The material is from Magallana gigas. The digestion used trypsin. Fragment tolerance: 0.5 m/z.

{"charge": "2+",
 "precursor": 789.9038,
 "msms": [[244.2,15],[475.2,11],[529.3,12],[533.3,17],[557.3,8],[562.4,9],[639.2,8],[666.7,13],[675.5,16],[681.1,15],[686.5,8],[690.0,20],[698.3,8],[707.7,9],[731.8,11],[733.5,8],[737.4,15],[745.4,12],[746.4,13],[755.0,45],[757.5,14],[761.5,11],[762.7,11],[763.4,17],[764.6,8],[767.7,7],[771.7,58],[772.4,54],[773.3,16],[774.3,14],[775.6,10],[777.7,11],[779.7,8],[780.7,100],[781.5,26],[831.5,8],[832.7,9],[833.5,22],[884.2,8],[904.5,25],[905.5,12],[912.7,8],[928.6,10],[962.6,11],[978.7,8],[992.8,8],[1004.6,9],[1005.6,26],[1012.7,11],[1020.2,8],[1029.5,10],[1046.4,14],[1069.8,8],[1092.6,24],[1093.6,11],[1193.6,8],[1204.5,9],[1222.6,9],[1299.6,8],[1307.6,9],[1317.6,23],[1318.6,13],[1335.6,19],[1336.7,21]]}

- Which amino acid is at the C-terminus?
  Lysine, i.e. K.

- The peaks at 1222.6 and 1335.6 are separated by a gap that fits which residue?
  Observed 113.0, residue mass 113.1, matched to leucine or isoleucine (L/I).

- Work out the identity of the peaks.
  y6 at 686.5, y7 +F at 833.5, y8 +A at 904.5, y9 +T at 1005.6, y10 +S at 1092.6, y11 +T at 1193.6, y13 +GG at 1307.6, y14²⁺ +A at 690.0, y15²⁺ +S at 733.5, b8 at 675.5, b9 +A at 746.4, b13 at 1222.6, b14 +I at 1335.6, b11-H2O at 1004.6, y2 or a3 at 244.2, precursor-H2O²⁺ at 780.7, y8 isotope at 905.5, y10 isotope at 1093.6

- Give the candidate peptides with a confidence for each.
  1. LSAGGTSTAFEEAIPK | 99%

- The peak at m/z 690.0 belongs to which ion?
  For m/z 690.0, the assignment is y14²⁺: the last 14 residues (AGGTSTAFEEAIPK), charge 2+.

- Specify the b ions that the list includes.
  b8, b9, b13 and b14.